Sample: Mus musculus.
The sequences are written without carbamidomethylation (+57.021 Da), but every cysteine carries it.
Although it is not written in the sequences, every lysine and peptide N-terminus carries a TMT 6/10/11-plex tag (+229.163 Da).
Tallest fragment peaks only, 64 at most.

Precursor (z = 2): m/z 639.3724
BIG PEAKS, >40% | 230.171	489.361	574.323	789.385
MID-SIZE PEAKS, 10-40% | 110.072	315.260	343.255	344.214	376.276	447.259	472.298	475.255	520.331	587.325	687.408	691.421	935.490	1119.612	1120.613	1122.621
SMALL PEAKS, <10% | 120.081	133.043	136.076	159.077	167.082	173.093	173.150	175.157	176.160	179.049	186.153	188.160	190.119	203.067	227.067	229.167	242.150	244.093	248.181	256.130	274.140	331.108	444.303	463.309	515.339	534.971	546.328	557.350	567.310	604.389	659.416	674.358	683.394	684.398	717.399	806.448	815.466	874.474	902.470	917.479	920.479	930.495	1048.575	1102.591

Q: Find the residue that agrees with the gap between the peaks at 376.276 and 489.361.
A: A difference of 113.085 is observed; it matches leucine or isoleucine (L/I), residue mass 113.084.

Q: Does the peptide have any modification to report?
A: Yes. What should be reported: deamidation on N3 and deamidation on N5.

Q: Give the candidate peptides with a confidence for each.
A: LEN(deam)SN(deam)LK
Confidence in the match: confident, 99%
Alternative assignments: none found

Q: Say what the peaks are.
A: cleaved tag (230.171) | a1 (315.260) | b1 (343.255) | y1 (376.276) | a2 (444.303) | b2 (472.298) | y2 (489.361) | b3 (587.325) | y3 (604.389) | b4 (674.358) | y4 (691.421) | b5 (789.385) | y5 (806.448) | a6 (874.474) | b6 (902.470) | y6-H2O (917.479) | y6 (935.490)